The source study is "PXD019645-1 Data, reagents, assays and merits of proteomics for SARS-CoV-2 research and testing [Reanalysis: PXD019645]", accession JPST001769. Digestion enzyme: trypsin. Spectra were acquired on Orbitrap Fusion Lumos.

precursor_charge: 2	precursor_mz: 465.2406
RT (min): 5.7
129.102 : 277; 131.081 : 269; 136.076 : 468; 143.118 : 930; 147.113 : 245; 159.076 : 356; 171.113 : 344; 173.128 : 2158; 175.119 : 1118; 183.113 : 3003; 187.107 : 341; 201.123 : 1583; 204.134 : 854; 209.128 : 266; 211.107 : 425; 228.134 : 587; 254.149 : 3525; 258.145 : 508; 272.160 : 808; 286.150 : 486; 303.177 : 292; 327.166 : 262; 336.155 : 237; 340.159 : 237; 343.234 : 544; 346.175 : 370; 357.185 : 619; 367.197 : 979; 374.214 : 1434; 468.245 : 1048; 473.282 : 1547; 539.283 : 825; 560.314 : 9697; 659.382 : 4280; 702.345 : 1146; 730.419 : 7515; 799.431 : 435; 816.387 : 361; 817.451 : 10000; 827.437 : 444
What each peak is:
y1: 147.11
y2: 204.13
y3: 367.20
y4: 468.25
y5: 539.28
y6: 702.35
y7: 816.39
b2: 228.13
y1-H2O: 129.10
y2-NH3: 187.11
b2-NH3: 211.11
Imm-Y: 136.08
First choice: LNYATYGK
Estimated confidence: very likely
Chemical formula: C43H64N10O13
Explained intensity: 12%
Bond coverage: 7 of 7
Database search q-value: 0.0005
Neutral mass: 928.467 Da
Order not fixed by the main ion series: none